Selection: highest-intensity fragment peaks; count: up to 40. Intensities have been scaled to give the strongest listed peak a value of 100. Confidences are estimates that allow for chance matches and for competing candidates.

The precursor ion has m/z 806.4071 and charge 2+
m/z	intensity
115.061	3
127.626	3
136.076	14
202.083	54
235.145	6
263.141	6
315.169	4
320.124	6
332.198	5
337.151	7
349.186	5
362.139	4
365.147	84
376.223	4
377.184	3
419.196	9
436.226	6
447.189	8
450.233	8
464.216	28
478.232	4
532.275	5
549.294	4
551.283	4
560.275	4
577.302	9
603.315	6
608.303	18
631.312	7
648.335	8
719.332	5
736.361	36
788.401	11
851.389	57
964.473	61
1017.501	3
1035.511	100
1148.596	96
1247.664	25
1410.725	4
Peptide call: SNYVLALDQGTTSSR (prob. 99%)
Mods: none
Monoisotopic mass: 1610.7900 Da
Precursor mass error: +6.0 ppm
Share of listed intensity explained: 91%
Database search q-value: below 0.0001
What each peak is: [(136.08, "Imm-Y"), (202.08, "b2"), (235.15, "int(YV-CO)"), (263.14, "int(YV)"), (337.15, "a3"), (349.19, "y3"), (365.15, "b3"), (376.22, "int(YVL)"), (377.18, "int(NYV)"), (447.19, "b4-NH3"), (450.23, "y4"), (464.22, "b4"), (551.28, "y5"), (560.28, "b5-NH3"), (577.30, "b5"), (608.30, "y6"), (631.31, "b6-NH3"), (648.34, "b6"), (719.33, "y7-NH3"), (736.36, "y7"), (851.39, "y8"), (964.47, "y9"), (1017.50, "y10-H2O"), (1035.51, "y10"), (1148.60, "y11"), (1247.66, "y12"), (1410.73, "y13")]

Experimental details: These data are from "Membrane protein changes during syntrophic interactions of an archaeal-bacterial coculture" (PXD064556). The study covers Nitratidesulfovibrio vulgaris str. Hildenborough and Methanococcus maripaludis S2. Sample conditions: material: whole cells; medium: CCMA medium, anaerobic, 37 °C; time: stationary phase. Proteolysis was carried out with trypsin. The instrument in this experiment was Orbitrap Exploris 480; ions were fragmented by HCD.